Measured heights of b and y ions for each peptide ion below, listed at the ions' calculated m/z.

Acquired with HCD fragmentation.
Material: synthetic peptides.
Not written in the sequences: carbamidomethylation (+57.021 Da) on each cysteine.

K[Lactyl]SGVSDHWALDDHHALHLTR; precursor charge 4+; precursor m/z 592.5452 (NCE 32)
173.092	17	b3(2+)
175.119	100	y1
263.658	1	y4(2+)
276.167	8	y2
288.155	13	b2
320.200	3	y5(2+)
367.197	7	y9(3+)
389.251	9	y3
392.185	11	b7(2+)
424.248	26	y7(2+)
444.245	2	b4
485.225	8	b8(2+)
492.778	39	y8(2+)
507.564	3	b13(3+)
520.743	5	b9(2+)
550.291	20	y9(2+)
553.250	4	b14(3+)
607.805	3	y10(2+)
634.799	1	b11(2+)
639.394	14	y5
646.304	10	b6
660.310	12	b17(3+)
664.347	13	y11(2+)
675.001	5	y17(3+)
692.312	14	b12(2+)
694.008	26	y18(3+)
699.865	42	y12(2+)
710.431	22	y6
723.019	45	y19(3+)
760.842	3	b13(2+)
783.363	13	b7
792.905	20	y13(2+)
847.490	15	y7
861.435	5	y14(2+)
984.549	3	y8
1046.503	2	b18(2+)
1327.687	2	y11

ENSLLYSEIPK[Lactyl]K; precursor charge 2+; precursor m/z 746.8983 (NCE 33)
147.113	27	y1
244.093	16	b2
331.125	15	b3
347.229	10	y2
444.209	5	b4
444.282	100	y3
557.366	7	y4
686.408	6	y5
773.440	13	y6
936.504	8	y7
1049.588	7	y8

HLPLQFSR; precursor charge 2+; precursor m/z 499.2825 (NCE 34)
175.119	17	y1
251.150	39	b2
262.151	2	y2
374.211	2	y6(2+)
409.219	1	y3
537.278	2	y4
650.362	4	y5
747.415	100	y6
860.499	8	y7

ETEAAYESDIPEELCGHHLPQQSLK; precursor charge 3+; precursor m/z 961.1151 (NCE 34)
147.113	13	y1
231.098	22	b2
347.229	19	y3
360.140	24	b3
431.177	7	b4
475.287	10	y4
502.214	12	b5
603.346	7	y5
700.399	100	y6
813.483	24	y7
886.941	68	y15(2+)
943.483	21	y16(2+)
950.542	19	y8
1144.622	11	y10
1190.566	8	y20(2+)
1304.653	13	y11
1417.737	9	y12
1772.875	24	y15

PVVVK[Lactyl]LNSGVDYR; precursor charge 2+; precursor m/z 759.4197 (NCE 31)
175.119	68	y1
197.128	100	b2
296.197	64	b3
338.182	62	y2
395.265	28	b4
453.209	11	y3
462.233	1	y8(2+)
595.381	12	b5
609.299	21	y5
611.825	3	y10(2+)
672.364	2	b12(2+)
696.331	25	y6
708.465	2	b6
810.374	31	y7
909.540	2	b8
923.458	37	y8
1123.574	39	y9
1222.643	29	y10
1321.711	26	y11
1420.779	2	y12

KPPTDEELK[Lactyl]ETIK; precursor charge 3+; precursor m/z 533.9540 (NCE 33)
147.113	33	y1
226.155	12	b2
260.197	11	y2
270.145	2	b5(2+)
323.208	2	b3
334.666	3	b6(2+)
345.705	10	y5(2+)
361.245	18	y3
399.187	2	b7(2+)
402.247	13	y6(2+)
424.255	6	b4
490.287	44	y4
531.290	7	y8(2+)
539.282	33	b5
668.325	32	b6
687.854	2	y11(2+)
690.403	100	y5
727.375	3	b12(2+)
797.368	53	b7
803.487	48	y6
910.452	12	b8
932.530	11	y7
1110.568	3	b9

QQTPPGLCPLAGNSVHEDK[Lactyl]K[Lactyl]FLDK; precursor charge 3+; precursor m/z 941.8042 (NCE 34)
147.113	100	y1
257.124	94	b2
262.140	75	y2
358.172	76	b3
375.224	49	y3
522.292	95	y4
652.330	56	y9(2+)
722.408	24	y5
922.524	39	y6
971.499	42	y16(2+)
1037.551	18	y7
1166.594	75	y8
1303.653	65	y9
1489.753	24	y11
1660.818	33	y13
1941.992	28	y16

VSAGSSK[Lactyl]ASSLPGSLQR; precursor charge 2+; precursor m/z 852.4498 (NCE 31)
175.119	34	y1
187.108	2	b2
258.145	9	b3
303.178	7	y2
315.166	5	b4
380.695	2	b8(2+)
416.262	3	y3
467.727	7	b10(2+)
560.315	9	y5
651.854	4	y12(2+)
657.368	100	y6
689.346	5	b7
695.370	1	y13(2+)
760.384	3	b8
770.452	16	y7
847.416	5	b9
857.484	14	y8
934.448	1	b10
944.516	39	y9
1015.553	30	y10
1215.669	21	y11
1302.701	19	y12
1389.733	1	y13
1446.755	5	y14

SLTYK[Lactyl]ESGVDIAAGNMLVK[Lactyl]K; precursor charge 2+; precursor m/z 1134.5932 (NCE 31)
147.113	15	y1
201.123	23	b2
302.171	40	b3
347.229	100	y2
446.297	51	y3
465.234	36	b4
559.381	21	y4
665.350	12	b5
690.422	22	y5
737.900	1	y14(2+)
789.886	1	b15(2+)
794.393	6	b6
804.465	10	y6
855.406	3	b16(2+)
861.486	42	y7
881.425	6	b7
932.523	51	y8
938.447	4	b8
1003.560	78	y9
1034.535	3	y18(2+)
1037.515	9	b9
1116.645	18	y10
1152.542	5	b10
1231.672	72	y11
1265.626	2	b11
1330.740	14	y12
1336.663	2	b12
1387.761	33	y13
1407.700	3	b13
1474.793	53	y14
1603.836	37	y15
1803.952	14	y16
1921.958	1	b18

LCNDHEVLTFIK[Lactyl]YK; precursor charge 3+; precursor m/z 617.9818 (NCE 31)
147.113	68	y1
310.176	59	y2
434.685	1	b7(2+)
436.250	10	y6(2+)
492.792	6	y7(2+)
510.292	100	y3
542.326	1	y8(2+)
623.376	51	y4
671.827	2	b11(2+)
675.377	20	y10(2+)
732.890	6	y11(2+)
770.445	50	y5
789.912	25	y12(2+)
853.416	1	b13(2+)
869.927	4	y13(2+)
871.492	76	y6
984.576	58	y7
1083.645	16	y8
1212.688	19	y9
1349.746	1	y10
1464.773	2	y11

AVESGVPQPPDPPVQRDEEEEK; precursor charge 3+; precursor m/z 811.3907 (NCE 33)
147.113	9	y1
171.113	14	b2
300.155	5	b3
387.187	7	b4
444.209	18	b5
543.277	5	b6
678.326	65	y11(2+)
832.892	100	y14(2+)
945.447	18	y16(2+)
994.982	4	y17(2+)
1062.470	12	y8
1067.008	7	y19(2+)
1355.644	88	y11
1470.671	5	y12
1567.724	6	y13
1664.776	10	y14

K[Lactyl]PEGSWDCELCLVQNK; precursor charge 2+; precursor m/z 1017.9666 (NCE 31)
147.113	35	y1
261.156	100	y2
298.176	97	b2
389.214	82	y3
427.219	99	b3
484.240	14	b4
488.283	64	y4
571.272	37	b5
582.281	2	y9(2+)
601.367	36	y5
757.352	21	b6
761.397	1	y6
872.378	35	b7
887.892	2	b14(2+)
1032.409	1	b8
1434.566	1	b11
1547.651	1	b12
1551.693	4	y12
1646.719	1	b13
1737.757	6	y14
1834.810	7	y15
1888.820	9	b15

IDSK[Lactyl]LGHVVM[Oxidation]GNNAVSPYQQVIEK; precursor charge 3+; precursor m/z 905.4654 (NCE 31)
147.113	29	y1
229.118	24	b2
276.155	21	y2
389.239	21	y3
412.219	11	b7(2+)
454.248	9	y7(2+)
488.308	14	y4
502.774	32	y8(2+)
511.287	7	b9(2+)
516.266	17	b4
546.290	15	y9(2+)
584.805	8	b10(2+)
595.824	1	y10(2+)
616.366	13	y5
629.350	8	b5
670.337	15	b12(2+)
686.372	1	b6
688.364	1	y12(2+)
727.359	28	b13(2+)
744.425	20	y6
762.877	50	b14(2+)
812.412	1	b15(2+)
823.431	13	b7
847.414	6	y15(2+)
896.949	13	y16(2+)
922.499	17	b8
946.483	6	y17(2+)
1004.541	71	y8
1021.568	23	b9
1043.523	1	y19(2+)
1091.573	100	y9
1163.578	1	b21(2+)
1168.603	5	b10
1190.642	34	y10
1225.625	4	b11
1243.639	2	y22(2+)
1261.679	3	y11
1339.667	4	b12
1489.765	1	y13
1524.748	3	b14
1546.786	1	y14
1693.821	1	y15

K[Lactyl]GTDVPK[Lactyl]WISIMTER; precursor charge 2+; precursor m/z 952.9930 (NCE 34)
175.119	8	y1
258.145	13	b2
304.162	1	y2
359.193	10	b3
405.209	3	y3
474.219	21	b4
536.250	6	y4
573.288	4	b5
649.334	3	y5
666.853	6	y10(2+)
685.372	1	b11(2+)
736.366	15	y6
849.450	11	y7
1035.529	19	y8
1235.645	7	y9
1332.698	100	y10
1431.766	7	y11
1546.793	4	y12
1647.841	2	y13
1704.863	2	y14